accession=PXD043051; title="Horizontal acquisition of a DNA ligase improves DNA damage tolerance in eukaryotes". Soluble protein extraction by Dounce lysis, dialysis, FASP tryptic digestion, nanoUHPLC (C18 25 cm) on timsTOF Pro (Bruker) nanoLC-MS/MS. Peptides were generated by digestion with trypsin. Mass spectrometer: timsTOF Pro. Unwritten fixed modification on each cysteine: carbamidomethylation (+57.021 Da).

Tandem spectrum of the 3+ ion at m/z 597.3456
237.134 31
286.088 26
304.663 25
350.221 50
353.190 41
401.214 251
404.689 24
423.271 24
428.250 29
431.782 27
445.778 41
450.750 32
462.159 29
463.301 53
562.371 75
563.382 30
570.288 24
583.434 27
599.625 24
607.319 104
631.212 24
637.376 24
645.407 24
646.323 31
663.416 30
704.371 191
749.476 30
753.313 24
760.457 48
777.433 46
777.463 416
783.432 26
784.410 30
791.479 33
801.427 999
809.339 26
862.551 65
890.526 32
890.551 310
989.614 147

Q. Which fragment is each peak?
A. {"b2": 237.134, "b3": 350.221, "y7²⁺": 401.214, "LVTN internal": 428.250, "b8²⁺": 445.778, "y8²⁺": 450.750, "b4": 463.301, "b5": 562.371, "PPFLD internal": 570.288, "y5": 607.319, "b6-H2O": 645.407, "b6": 663.416, "y6": 704.371, "b7": 777.463, "y7-NH3": 784.410, "y7": 801.427, "a8": 862.551, "b8": 890.551, "b9": 989.614}

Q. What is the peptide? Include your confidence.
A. VHLLVTNLVPPFLDGR
Conf.: confident, 99%

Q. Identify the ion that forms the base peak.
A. m/z 801.427 = y7; the last 7 residues (PPFLDGR), charge 1+.